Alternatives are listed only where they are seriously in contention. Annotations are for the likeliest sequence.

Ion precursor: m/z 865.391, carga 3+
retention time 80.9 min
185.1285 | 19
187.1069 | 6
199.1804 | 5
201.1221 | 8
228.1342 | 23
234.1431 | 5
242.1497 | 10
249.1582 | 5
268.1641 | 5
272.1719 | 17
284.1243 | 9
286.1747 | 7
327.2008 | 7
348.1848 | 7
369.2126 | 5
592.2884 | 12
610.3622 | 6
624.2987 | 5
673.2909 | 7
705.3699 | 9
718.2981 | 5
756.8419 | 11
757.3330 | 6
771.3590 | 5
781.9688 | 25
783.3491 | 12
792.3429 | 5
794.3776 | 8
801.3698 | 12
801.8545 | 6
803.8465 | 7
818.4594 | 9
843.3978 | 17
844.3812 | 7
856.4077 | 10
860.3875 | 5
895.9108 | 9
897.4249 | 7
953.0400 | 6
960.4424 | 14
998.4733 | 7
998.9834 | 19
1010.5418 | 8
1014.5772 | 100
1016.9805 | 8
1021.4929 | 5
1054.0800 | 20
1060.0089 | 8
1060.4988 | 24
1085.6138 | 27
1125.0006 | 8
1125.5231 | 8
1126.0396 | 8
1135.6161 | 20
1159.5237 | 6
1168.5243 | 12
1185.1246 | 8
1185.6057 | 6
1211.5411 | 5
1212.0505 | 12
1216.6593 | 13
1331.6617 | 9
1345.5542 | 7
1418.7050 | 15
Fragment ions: y17(2+) (1060.4988) | y15(2+) (960.4424) | y20(2+) (1212.0505) | y19(2+) (1168.5243) | b14(2+) (783.3491) | y14(2+) (895.9108) | y16(2+) (1016.9805) | y18(2+) (1125.0006) | y12(2+) (803.8465) | y3 (348.1848) | y19-18(2+) (1159.5237) | y5 (624.2987) | y6 (771.3590) | y2 (234.1431) | y13(2+) (860.3875)
Best hit: GNSSESIEAIREYEEEFFQ[Deamidated]NSK
P(correct): 95%
Other candidates: n/a
Chemical formula: C111H164N28O44 | Calculated mass: 2593.1456 Da | Share of listed intensity explained: 19% | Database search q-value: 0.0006 | Species: Homo sapiens | Measured neutral mass: 2593.151 Da | Stretches of unproven order: G1-N2, R11-E14, F18-Q19, S21-K22

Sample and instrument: Organism of origin: Homo sapiens. Sample details: strain: HEK293; material: cell lysate; extract: GFP-Trap affinity pull-down. The protein sample was treated with trypsin for digestion. Peptides were fragmented with HCD and the spectra were recorded on Q Exactive HF-X.